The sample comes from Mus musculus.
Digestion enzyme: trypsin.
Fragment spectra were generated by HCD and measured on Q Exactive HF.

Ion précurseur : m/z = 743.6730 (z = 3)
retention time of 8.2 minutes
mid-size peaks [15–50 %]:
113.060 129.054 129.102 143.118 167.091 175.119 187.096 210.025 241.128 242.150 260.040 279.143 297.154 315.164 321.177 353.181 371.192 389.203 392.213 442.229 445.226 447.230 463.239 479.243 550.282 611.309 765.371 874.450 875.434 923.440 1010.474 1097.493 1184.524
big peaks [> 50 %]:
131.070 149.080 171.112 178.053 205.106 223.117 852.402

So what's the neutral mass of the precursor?
2227.997 Da, calculated as (m/z − 1.00728) × 3.

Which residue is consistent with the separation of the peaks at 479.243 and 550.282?
Subtraction gives 71.039, which matches the residue mass of alanine (A) (71.037).

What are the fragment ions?
- y1-H2O, 129.102
- a2, 143.118
- b2, 171.112
- b3, 242.150
- y3, 321.177
- y4, 392.213
- b5, 442.229
- y5, 479.243
- y6, 550.282
- y8, 765.371
- y9, 852.402
- y10, 923.440
- y11, 1010.474

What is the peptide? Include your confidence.
VAAAESSQETASSSASSQASASSK, 0.98

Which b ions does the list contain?
b2, b3 and b5.

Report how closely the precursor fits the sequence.
m/z calculated: 743.6753. Resulting error: -3.1 ppm.

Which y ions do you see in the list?
y3, y4, y5, y6, y8, y9, y10 and y11.